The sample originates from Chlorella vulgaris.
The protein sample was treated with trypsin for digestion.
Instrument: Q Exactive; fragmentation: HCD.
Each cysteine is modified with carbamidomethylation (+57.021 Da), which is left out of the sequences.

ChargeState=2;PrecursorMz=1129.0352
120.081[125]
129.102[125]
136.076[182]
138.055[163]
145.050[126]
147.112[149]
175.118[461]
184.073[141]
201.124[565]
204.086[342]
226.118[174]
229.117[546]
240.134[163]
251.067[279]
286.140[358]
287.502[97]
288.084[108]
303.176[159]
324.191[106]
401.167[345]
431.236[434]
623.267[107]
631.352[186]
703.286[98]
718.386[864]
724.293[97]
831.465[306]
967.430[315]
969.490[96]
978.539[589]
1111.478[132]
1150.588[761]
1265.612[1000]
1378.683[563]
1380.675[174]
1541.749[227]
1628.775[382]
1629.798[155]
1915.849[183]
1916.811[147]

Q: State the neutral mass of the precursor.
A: Subtract 1.00728 from the m/z and multiply the result by 2: 2256.056 Da.

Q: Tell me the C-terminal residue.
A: R, that is, arginine.

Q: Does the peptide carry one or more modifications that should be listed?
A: Negative.

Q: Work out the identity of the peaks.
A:
  175.118 y1+ +R
  303.176 y2+ +Q
  431.236 y3+ +Q
  631.352 y5+ +TV
  718.386 y6+ +S
  831.465 y7+ +I
  978.539 y8+ +F
  1150.588 y10+ +GD
  1265.612 y11+ +D
  1378.683 y12+ +L
  1541.749 y13+ +Y
  1628.775 y14+ +S
  1915.849 y17+ +GDD
  229.117 b2+ +EV
  324.191 b3-H2O+
  201.124 a2+
  286.140 internal IGD
  288.084 internal GDD
  401.167 internal IGDD
  120.081 F immonium
  136.076 Y immonium

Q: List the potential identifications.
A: EVIGDDSYLDGDFISTVQQR
Conf.: 0.99

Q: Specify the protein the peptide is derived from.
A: Malate dehydrogenase (D9Q98_009161, A0A9D4TPA7), residues 208 to 227.